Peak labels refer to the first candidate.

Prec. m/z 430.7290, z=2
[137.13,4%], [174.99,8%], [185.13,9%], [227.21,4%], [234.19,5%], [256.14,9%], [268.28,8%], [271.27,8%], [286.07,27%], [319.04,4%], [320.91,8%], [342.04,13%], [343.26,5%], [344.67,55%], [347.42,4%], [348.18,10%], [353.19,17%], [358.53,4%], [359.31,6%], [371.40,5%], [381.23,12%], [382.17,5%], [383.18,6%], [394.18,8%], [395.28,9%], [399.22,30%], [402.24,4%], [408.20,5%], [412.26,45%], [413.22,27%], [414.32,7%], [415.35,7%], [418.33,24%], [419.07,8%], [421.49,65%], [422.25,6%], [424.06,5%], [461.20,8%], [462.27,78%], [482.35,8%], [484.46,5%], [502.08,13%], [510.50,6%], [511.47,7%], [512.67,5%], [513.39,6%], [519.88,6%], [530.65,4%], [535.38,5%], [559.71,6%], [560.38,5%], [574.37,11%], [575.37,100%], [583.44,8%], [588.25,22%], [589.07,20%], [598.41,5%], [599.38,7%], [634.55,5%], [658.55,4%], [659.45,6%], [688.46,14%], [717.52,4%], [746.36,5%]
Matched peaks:
  185.13 y1 +R[+10.0083]
  348.18 y2 +Y
  462.27 y3 +N
  575.37 y4 +I
  688.46 y5 +I
  344.67 y5²⁺
  286.07 b3 +GDI
  399.22 b4 +I
  513.39 b5 +N
  381.23 b4-H2O
  421.49 p-H2O²⁺
Match: GDIINYR[+10.0083]
Certainty: 0.99
Mass error: +0.8 ppm
Share of listed intensity explained: 47%
Bonds covered: 5 of 6
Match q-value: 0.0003
Protein: Cmp binding factor 1 (NWMN_1734, A0A0H3KHB0)
Protein positions: 70-76
Protein's organism: Staphylococcus aureus
Precursor neutral mass: 859.443 Da

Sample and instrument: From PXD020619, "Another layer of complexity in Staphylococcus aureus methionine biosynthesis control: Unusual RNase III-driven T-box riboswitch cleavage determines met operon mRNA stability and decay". This one is from Staphylococcus aureus subsp. aureus str. Newman. Proteolytic enzyme: trypsin. Fragmentation | CID. Low-resolution MS/MS; allow 0.5 m/z on fragment masses.